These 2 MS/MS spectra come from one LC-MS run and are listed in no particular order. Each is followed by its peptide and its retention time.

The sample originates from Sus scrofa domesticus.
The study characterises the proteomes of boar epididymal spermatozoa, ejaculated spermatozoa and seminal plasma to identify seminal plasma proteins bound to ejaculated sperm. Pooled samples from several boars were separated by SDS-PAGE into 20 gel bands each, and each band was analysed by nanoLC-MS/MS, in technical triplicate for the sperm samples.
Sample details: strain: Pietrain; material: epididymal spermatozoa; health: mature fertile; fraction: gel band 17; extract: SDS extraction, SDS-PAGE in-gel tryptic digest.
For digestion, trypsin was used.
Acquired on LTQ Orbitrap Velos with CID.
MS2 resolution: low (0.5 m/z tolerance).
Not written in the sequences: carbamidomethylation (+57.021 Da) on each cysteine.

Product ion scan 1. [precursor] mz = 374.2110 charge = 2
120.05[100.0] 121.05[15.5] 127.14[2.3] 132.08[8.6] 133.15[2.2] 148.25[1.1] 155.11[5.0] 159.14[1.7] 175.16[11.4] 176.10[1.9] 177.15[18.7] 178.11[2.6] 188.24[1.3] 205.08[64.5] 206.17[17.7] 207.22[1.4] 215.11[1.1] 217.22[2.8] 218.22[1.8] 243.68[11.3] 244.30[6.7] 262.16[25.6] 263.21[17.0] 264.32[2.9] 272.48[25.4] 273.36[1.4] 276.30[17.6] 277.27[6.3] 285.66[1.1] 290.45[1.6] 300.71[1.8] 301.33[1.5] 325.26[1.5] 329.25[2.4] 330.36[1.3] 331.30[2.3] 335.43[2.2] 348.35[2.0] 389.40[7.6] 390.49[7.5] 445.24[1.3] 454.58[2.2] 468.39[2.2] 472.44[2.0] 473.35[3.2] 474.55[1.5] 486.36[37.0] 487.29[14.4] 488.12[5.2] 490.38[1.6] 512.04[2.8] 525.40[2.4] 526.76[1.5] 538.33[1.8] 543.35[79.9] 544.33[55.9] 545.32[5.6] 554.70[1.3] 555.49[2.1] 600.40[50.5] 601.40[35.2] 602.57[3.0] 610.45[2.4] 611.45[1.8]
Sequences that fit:
  FGGPLTR [very strong, 99%]
Marked peaks: 543.35 [y5]; 205.08 [b2]; 600.40 [y6]; 486.36 [y4]; 262.16 [b3]; 272.48 [y5(2+)]; 177.15 [a2]; 276.30 [y2]; 487.29 [y4 13C]; 175.16 [y1]; 243.68 [y4(2+)]; 389.40 [y3]; 525.40 [y5-H2O]; 468.39 [y4-H2O]; 472.44 [b5]
Recorded at 30.0 min

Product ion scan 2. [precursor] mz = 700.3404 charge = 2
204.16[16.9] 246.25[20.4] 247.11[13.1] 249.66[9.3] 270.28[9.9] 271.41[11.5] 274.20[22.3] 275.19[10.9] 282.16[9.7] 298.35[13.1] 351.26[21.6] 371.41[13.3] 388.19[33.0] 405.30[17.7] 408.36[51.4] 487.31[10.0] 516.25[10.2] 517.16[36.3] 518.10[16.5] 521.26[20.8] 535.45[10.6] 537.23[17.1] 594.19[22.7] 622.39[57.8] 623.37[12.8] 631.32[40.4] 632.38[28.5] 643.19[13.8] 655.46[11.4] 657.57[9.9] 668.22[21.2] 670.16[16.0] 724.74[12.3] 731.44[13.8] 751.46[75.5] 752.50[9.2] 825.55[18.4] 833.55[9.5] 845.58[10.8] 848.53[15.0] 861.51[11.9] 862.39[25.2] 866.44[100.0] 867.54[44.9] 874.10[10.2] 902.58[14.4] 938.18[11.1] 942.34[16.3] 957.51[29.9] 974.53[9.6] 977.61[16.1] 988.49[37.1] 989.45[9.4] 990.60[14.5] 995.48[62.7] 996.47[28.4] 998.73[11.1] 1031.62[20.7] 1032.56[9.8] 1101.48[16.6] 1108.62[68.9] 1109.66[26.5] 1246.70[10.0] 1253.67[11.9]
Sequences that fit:
  QYLEDETLGFGK [very strong, 99%]
Marked peaks: 866.44 [y8]; 751.46 [y7]; 1108.62 [y10]; 995.48 [y9]; 622.39 [y6]; 408.36 [y4]; 867.54 [y8 13C]; 631.32 [b5-H2O]; 388.19 [b3-NH3]; 996.47 [y9 13C]; 1109.66 [y10 13C]; 862.39 [b7-NH3]; 274.20 [b2-H2O]; 351.26 [y3]; 521.26 [y5]; 405.30 [b3]; 204.16 [y2]; 623.37 [y6 13C]; 861.51 [b7-H2O]; 1253.67 [b11]; 516.25 [b4-H2O]; 974.53 [b8-H2O]; 752.50 [y7 13C]
Recorded at 56.4 min